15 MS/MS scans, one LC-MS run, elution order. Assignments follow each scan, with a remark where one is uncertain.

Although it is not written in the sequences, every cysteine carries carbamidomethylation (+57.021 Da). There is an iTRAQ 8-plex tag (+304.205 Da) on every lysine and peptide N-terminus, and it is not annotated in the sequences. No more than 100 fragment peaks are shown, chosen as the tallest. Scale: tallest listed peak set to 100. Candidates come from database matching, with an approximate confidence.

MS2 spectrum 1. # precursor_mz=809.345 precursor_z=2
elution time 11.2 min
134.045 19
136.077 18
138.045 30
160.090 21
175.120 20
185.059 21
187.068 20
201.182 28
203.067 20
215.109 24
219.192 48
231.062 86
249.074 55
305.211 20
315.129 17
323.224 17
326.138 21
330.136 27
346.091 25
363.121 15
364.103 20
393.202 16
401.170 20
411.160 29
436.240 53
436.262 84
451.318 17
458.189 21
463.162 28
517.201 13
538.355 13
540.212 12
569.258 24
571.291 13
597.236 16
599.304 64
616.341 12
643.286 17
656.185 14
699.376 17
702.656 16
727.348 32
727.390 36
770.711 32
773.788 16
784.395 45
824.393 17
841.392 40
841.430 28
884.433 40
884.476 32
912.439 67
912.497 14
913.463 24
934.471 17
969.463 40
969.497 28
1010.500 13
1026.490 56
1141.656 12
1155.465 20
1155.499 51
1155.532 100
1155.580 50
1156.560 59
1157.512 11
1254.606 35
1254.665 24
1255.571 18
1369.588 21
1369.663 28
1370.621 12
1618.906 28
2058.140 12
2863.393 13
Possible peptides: {"MYQGGAGGEVDDD": "99%"}
Peaks accounted for: y1 134.05, imm(Y) 136.08, y2-H2O 231.06, y2 249.07, intact tag 305.21, int. AGGE 315.13, y3-H2O 346.09, y3 364.10, b1 436.26, y4 463.16, a3 699.38, b4 784.40, b5-NH3 824.39, b5 841.43, b6 912.44, b7 969.46, b8 1026.49, b9 1155.53, b10 1254.61, b11 1369.66

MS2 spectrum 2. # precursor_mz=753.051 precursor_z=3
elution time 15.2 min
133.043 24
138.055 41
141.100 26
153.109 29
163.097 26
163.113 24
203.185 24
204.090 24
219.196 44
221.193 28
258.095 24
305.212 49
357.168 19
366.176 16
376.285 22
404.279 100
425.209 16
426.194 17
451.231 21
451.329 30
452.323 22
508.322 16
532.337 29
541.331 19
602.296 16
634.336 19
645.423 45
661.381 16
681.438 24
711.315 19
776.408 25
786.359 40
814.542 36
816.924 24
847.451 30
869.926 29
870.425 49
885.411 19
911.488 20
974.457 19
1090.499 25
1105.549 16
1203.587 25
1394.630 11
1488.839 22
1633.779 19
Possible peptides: {"EEAAAAAQDGN[Deamidated]GSVMVK": "40%", "EEAAAAAQDGNGSVMVK via the M+1 peak": "5%"}
The extra dalton could be deamidation or an isotope peak.
Peaks accounted for (first sequence): intact tag 305.21, b3 634.34, y3 681.44, b5 776.41, b6 847.45

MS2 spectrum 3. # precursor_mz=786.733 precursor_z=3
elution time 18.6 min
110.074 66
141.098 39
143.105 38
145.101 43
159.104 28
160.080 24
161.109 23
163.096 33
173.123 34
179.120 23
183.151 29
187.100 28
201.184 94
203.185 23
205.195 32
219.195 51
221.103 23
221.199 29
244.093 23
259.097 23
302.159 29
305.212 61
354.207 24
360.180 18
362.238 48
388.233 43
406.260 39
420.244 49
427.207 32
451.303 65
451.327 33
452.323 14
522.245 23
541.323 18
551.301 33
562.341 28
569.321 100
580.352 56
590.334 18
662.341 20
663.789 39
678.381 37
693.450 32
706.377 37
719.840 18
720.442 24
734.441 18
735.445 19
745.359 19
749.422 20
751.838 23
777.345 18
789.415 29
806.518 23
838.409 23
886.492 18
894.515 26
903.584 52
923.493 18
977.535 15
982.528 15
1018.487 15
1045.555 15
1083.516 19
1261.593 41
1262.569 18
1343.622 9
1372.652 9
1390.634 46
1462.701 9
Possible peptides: {"TYHM[Oxidation]IDEDEPILEK via the M+1 peak": "98%"}
Peaks accounted for: imm(H) 110.07, intact tag 305.21, b1 406.26, b4++ 427.21, y1 451.33, a2 541.32, y2-H2O 562.34, b2 569.32, y2 580.35, a3 678.38, y3 693.45, b3 706.38, b4-CH4SO 789.42, y4 806.52, y5 903.58, b8-CH4SO 1261.59, b9-CH4SO 1390.63

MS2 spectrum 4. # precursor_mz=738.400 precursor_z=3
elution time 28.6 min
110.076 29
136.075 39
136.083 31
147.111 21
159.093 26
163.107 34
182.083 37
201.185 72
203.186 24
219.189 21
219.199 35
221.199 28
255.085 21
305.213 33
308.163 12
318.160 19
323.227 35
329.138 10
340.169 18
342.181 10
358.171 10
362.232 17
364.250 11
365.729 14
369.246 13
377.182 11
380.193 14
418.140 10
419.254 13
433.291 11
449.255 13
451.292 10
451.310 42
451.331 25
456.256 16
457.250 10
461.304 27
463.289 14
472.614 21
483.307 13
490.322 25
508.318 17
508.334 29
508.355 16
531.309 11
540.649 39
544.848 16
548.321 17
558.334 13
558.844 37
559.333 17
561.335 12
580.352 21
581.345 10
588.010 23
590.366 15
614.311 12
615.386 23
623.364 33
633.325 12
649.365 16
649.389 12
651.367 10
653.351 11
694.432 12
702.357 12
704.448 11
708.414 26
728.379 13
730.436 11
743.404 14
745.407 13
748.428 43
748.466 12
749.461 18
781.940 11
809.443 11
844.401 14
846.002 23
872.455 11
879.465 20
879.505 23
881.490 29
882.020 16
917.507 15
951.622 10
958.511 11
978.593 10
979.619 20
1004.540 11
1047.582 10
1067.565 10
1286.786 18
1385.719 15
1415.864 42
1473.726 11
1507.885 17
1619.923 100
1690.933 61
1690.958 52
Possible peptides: {"KLEHLGEFGAAAAGAY": "95%"}
Peaks accounted for: imm(Y) 136.08, y1 182.08, b3++ 490.32, b4++ 558.84, b5++ 615.39, b7++ 708.41, b8++ 781.94, b10++ 846.00, b11++ 881.49, a3 951.62, b3 979.62, b6 1286.79, b7 1415.86, b9 1619.92, b10 1690.96

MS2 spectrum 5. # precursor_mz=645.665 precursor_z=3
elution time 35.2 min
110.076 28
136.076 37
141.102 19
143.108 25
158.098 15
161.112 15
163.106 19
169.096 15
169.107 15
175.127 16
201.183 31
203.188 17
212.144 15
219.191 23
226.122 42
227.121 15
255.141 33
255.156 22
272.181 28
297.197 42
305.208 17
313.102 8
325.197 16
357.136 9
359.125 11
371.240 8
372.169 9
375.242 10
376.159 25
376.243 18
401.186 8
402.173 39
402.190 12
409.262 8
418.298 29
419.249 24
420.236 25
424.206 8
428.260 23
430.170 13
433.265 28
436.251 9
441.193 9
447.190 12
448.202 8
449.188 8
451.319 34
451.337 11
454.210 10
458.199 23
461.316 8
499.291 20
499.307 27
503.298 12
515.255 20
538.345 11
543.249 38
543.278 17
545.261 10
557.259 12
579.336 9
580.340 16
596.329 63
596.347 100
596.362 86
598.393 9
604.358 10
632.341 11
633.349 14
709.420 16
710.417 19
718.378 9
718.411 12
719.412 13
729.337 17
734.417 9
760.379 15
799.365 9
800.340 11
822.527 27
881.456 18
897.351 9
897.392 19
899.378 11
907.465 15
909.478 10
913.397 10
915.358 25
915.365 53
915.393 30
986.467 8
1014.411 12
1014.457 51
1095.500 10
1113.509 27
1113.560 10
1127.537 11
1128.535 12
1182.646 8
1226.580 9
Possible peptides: {"LQ[Deamidated]GNYFFQEQLSR": "30%", "LQGN[Deamidated]YFFQEQLSR": "30%"}
The peaks do not settle the modification site.
Peaks accounted for (first sequence): imm(Y) 136.08, y3 375.24, b1 418.30, y4 503.30, b3 604.36, y5 632.34, b4 718.41, b5 881.46, y7 907.47

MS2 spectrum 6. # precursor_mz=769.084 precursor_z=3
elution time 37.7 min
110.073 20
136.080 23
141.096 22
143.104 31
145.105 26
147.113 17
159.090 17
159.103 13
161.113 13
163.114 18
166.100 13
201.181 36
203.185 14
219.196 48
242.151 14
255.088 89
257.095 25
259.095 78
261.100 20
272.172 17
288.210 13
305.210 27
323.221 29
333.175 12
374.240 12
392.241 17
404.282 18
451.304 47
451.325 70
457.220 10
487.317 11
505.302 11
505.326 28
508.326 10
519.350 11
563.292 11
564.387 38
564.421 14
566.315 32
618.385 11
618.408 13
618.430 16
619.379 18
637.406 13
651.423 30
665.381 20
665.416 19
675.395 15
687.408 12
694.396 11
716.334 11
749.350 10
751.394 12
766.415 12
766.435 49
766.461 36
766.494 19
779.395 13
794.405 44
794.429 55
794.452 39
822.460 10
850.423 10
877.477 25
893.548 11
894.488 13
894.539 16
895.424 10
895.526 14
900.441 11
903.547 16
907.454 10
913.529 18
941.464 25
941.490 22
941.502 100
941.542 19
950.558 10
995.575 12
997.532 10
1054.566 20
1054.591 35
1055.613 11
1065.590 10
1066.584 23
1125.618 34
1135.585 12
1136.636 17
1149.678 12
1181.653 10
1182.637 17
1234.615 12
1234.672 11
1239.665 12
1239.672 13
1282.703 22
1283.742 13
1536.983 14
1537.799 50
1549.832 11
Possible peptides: {"FNVEFIAGGATQN[Deamidated]SIK": "99%"}
Peaks accounted for: intact tag 305.21, y1 451.33, b2 566.32, a3 637.41, y3 651.42, b3 665.38, a4 766.44, y4 766.46, b4 794.43, y5-NH3 877.48, b5 941.50, y6 995.58, b6 1054.59, y7 1066.58, b7 1125.62, b8 1182.64, y10-NH3 1234.67, b9 1239.67

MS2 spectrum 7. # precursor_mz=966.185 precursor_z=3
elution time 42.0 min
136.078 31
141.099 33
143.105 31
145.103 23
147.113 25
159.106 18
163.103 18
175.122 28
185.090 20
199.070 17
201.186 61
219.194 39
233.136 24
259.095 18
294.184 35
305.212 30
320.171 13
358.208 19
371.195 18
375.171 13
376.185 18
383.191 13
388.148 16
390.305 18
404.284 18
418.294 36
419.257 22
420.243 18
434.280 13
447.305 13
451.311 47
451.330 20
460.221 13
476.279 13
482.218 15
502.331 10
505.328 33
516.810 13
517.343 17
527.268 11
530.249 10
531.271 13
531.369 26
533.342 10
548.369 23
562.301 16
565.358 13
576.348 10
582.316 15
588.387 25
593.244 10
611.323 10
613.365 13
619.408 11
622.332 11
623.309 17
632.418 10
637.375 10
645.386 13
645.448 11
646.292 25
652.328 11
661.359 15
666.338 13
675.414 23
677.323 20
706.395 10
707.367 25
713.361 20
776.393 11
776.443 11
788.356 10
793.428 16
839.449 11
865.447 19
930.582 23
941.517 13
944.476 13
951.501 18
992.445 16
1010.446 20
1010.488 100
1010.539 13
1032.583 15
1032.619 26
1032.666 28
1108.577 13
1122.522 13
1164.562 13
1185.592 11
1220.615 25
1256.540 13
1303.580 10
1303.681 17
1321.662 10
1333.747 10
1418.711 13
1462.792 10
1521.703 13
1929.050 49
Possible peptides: {"ISSDSTDPLTIETSLPFISHK": "99%"}
Peaks accounted for: intact tag 305.21, int. LPF 358.21, a1 390.31, b1 418.29, y1 451.31, b2 505.33, y6++ 516.81, y2 588.39, y3 675.41, b5-H2O 776.39, b7 1010.49, y6 1032.62, b9 1220.62, b10-H2O 1303.68, b10 1321.66, y9 1333.75, y10 1462.79

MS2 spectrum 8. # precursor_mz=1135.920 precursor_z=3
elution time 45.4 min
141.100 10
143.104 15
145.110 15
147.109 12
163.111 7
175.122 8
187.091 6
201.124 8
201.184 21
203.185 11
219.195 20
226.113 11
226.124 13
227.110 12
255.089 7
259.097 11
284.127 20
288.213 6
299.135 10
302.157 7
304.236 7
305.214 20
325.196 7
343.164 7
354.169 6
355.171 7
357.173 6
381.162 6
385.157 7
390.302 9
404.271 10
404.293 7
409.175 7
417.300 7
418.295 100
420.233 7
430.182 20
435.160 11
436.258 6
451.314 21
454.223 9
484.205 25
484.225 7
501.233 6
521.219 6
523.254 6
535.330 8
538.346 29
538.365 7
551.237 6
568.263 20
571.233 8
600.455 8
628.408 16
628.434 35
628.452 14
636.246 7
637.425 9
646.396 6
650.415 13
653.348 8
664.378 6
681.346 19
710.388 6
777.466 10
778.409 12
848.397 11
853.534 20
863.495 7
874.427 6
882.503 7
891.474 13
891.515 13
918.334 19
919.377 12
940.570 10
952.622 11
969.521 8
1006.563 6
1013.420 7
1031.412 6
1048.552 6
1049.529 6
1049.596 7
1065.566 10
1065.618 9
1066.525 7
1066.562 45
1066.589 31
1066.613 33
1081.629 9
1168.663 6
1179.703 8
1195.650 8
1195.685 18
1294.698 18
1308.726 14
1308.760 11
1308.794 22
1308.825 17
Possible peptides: {"LPLPQVENLPEGAESTMDIPSNMVSK via the M+1 peak": "99%"}
Peaks accounted for: int. PEG 284.13, int. PSN 299.14, intact tag 305.21, int. VEN 343.16, a1 390.30, b1 418.30, int. PLPQ 436.26, y1 451.31, int. PEGAE 484.21, y2 538.35, int. PEGAES 571.23, b3 628.43, y3 637.43, b5 853.53, y5 882.50, b6 952.62, y6 969.52, y7 1066.59, b8 1195.69, y9 1294.70, b9 1308.79

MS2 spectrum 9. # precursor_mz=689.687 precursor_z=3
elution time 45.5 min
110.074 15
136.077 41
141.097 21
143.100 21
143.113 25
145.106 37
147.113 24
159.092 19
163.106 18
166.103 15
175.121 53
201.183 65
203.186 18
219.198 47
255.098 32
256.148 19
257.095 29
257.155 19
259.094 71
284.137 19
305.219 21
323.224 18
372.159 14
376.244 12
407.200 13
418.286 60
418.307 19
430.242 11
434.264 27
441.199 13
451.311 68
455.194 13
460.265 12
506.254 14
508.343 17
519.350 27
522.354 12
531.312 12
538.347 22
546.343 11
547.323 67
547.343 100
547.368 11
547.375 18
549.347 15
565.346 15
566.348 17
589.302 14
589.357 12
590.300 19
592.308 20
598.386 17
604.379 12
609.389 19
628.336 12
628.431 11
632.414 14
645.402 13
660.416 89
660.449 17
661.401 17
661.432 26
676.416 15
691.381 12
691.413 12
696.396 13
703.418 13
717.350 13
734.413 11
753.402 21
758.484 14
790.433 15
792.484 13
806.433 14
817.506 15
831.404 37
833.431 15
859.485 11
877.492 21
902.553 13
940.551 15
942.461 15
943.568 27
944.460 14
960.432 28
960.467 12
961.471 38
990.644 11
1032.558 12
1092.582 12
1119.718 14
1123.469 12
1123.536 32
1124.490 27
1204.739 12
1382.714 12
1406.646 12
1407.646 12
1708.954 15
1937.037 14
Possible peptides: {"LEIPWYENQEWVR via the M+1 peak": "99%"}
Peaks accounted for: imm(Y) 136.08, imm(W) 159.09, y1 175.12, y6-H2O++ 407.20, y3 460.27, a2 519.35, b2 547.34, y4 589.30, b3 660.42, y6 831.40, y7-H2O 942.46, b5 943.57, y7 960.47, y7 isotope 961.47, y8 1123.54, y10 1406.65, y10 isotope 1407.65

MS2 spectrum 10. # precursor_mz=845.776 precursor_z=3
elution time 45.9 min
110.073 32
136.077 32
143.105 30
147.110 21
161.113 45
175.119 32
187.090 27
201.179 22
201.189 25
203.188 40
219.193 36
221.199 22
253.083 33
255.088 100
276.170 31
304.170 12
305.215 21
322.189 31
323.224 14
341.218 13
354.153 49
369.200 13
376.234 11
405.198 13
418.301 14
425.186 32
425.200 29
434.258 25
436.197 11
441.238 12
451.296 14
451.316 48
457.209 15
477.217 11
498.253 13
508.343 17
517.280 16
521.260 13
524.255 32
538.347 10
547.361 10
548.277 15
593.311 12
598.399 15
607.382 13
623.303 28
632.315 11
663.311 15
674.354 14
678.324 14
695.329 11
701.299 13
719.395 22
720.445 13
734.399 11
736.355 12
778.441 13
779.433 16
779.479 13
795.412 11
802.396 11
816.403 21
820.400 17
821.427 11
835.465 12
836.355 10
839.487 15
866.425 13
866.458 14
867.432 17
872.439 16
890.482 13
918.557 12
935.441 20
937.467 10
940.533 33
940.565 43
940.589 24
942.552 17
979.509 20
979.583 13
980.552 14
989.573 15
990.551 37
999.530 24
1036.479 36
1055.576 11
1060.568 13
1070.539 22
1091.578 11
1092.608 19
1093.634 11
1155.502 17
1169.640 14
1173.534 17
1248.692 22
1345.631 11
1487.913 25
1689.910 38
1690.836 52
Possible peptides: {"ELGDFLLVGIHTDQTVSETR via the M+1 peak": "99%"}
Peaks accounted for: imm(H) 110.07, y1 175.12, y2 276.17, b1 434.26, y6-H2O 674.35, b4 719.40, y7-H2O 802.40, y7 820.40, b5 866.46, y8 935.44, y9 1036.48, b7 1092.61, y10 1173.53, b9 1248.69

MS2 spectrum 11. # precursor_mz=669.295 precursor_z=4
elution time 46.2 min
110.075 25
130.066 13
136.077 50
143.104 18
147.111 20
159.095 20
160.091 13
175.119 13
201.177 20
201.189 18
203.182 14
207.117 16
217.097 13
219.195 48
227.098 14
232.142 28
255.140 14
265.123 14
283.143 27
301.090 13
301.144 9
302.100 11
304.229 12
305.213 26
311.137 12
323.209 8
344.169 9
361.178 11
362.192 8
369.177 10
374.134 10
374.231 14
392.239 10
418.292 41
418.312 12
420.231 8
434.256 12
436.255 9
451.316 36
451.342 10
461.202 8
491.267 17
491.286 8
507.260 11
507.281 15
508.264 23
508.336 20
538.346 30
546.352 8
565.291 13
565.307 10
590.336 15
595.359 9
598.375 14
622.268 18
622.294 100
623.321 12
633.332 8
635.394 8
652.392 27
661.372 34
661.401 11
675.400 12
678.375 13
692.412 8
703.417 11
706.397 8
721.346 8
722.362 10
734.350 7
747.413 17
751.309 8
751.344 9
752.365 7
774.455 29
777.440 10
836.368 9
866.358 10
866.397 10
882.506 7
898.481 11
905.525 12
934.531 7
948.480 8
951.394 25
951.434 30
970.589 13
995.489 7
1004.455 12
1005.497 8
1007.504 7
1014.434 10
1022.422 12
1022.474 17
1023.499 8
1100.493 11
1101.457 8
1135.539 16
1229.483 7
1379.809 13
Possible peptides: {"SDDVDDAIFYESFDENFEGR": "99%"}
Peaks accounted for: imm(Y) 136.08, y1 175.12, y2 232.14, int. DDA 302.10, intact tag 305.21, y3 361.18, b1 392.24, b2 507.28, b3 622.29, y6 751.34, y7 866.36, b6 951.43, b7-H2O 1004.46, b7 1022.47, b8 1135.54, y10 1229.48

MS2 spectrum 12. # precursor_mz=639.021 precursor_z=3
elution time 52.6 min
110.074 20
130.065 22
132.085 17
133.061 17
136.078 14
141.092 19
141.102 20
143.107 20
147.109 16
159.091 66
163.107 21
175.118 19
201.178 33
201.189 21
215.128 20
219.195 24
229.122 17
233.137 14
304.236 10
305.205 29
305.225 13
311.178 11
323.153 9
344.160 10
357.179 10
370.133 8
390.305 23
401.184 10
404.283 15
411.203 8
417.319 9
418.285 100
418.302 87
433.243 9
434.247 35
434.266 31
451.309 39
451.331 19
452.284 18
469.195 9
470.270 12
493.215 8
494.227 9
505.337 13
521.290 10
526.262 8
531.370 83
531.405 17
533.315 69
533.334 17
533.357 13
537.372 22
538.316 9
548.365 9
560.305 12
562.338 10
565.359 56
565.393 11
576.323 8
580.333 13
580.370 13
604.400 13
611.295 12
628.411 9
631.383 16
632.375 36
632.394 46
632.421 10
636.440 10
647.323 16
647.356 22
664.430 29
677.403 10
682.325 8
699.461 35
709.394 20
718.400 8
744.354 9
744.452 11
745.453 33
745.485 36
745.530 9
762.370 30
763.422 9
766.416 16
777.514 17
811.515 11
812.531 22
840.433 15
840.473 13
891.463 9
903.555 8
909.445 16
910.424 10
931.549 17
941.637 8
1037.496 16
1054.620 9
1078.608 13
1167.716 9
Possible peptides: {"IFVLTQFN[Deamidated]SASLNR": "98%"}
Peaks accounted for: y1 175.12, a1 390.31, b1 418.30, a2 537.37, y5 560.31, b2 565.36, a3 636.44, y6 647.36, b3 664.43, y7-H2O 744.35, y7 762.37, b4 777.51, y8 909.45, y9 1037.50

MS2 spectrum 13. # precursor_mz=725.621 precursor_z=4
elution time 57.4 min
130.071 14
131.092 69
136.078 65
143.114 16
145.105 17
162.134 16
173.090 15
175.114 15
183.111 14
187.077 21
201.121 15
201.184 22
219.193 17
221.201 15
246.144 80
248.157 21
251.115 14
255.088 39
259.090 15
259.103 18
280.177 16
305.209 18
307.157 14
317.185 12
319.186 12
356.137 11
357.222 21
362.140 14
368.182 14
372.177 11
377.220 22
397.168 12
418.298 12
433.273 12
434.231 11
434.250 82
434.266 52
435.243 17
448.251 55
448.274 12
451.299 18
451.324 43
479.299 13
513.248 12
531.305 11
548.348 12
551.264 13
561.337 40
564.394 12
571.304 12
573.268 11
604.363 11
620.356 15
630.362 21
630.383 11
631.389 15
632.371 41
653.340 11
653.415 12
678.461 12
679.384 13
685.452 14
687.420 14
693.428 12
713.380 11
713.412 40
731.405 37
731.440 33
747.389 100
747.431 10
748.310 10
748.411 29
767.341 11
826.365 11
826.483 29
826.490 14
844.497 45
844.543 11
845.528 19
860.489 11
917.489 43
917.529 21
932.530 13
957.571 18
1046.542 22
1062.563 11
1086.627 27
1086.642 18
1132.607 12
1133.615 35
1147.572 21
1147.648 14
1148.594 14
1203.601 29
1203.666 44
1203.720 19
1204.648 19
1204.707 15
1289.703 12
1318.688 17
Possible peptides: {"EPVTLLEYSMNAVTEGIDAIATTR via the M+1 peak": "55%", "EPVTLLEYSMN[Deamidated]AVTEGIDAIATTR": "40%"}
The extra dalton could be deamidation or an isotope peak.
Peaks accounted for (first sequence): imm(Y) 136.08, intact tag 305.21, y3 377.22, b1 434.25, y4 448.25, b2 531.31, y5 561.34, b3 630.38, b3 isotope 631.39, y6 632.37, b4-H2O 713.41, y7 747.39, b5-H2O 826.49, b5 844.50, y8 860.49, y9 917.49, y10 1046.54, b7 1086.64

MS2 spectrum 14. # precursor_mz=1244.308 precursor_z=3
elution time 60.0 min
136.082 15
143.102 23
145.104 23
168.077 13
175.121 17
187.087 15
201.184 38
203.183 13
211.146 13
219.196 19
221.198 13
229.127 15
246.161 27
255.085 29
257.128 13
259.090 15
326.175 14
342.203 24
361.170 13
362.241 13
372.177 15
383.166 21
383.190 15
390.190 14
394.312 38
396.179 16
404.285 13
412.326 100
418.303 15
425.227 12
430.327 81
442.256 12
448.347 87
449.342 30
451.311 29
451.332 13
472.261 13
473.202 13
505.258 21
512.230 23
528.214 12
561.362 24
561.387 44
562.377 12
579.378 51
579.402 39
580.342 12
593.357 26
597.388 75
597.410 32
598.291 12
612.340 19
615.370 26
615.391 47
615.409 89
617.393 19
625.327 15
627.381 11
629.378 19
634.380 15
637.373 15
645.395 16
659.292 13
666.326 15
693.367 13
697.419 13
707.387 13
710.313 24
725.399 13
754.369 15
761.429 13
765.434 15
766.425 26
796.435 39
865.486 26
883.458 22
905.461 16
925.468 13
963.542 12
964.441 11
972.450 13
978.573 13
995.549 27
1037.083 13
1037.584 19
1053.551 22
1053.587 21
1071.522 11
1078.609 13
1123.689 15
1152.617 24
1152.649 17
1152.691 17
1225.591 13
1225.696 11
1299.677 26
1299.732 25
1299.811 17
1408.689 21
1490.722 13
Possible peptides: {"GYSIASLGVFPGVEELEAVVSNEDVVN[Deamidated]AEK": "20%", "GYSIASLGVFPGVEELEAVVSNEDVVNAEK via the M+1 peak": "5%"}
The extra dalton could be deamidation or an isotope peak.
Peaks accounted for (first sequence): b1 362.24, y1 451.31, b3 612.34, y3-NH3 634.38, a4 697.42, b4 725.40, y4 766.43, b5 796.44, y5 865.49, b7-H2O 978.57, b8 1053.59, b9 1152.65, b10 1299.73

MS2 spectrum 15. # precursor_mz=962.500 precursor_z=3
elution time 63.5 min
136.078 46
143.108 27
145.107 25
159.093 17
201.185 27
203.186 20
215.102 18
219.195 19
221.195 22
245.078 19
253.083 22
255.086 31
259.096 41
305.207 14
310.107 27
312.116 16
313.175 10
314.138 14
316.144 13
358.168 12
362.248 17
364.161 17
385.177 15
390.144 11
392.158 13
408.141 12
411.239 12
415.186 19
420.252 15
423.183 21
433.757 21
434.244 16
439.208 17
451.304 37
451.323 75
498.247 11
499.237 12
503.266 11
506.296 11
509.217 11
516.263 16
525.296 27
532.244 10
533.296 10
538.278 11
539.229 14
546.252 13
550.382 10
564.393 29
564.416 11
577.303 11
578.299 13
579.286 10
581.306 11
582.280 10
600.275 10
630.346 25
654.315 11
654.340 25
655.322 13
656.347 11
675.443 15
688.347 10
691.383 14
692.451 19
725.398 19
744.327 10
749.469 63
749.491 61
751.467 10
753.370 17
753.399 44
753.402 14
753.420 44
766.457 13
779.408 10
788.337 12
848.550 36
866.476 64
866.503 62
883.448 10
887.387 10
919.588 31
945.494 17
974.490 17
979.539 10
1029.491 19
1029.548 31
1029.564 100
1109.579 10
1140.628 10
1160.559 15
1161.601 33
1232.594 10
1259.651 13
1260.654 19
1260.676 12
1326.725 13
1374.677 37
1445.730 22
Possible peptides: {"GYEVLYMVDAIDEYAVGQLK via the M+1 peak": "98%"}
Peaks accounted for: imm(Y) 136.08, int. DEY 408.14, y1 451.32, b2 525.30, y2 564.39, b3 654.34, y3-NH3 675.44, y3 692.45, y4 749.49, b4 753.40, y5 848.55, b5 866.50, y6 919.59, b6 1029.56, b8 1259.65, b8 isotope 1260.65, y9 1326.73, b9 1374.68, b10 1445.73

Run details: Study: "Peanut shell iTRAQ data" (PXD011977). In terms of species, the sample is from Arachis hypogaea. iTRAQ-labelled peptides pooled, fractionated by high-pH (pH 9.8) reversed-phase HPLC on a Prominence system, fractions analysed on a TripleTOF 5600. Sample details: run type: fraction series; material: shell; extract: high-pH reversed-phase peptide fraction; itraq channels: mixed treatment conditions. Digestion: trypsin. Instrument used: TripleTOF 5600.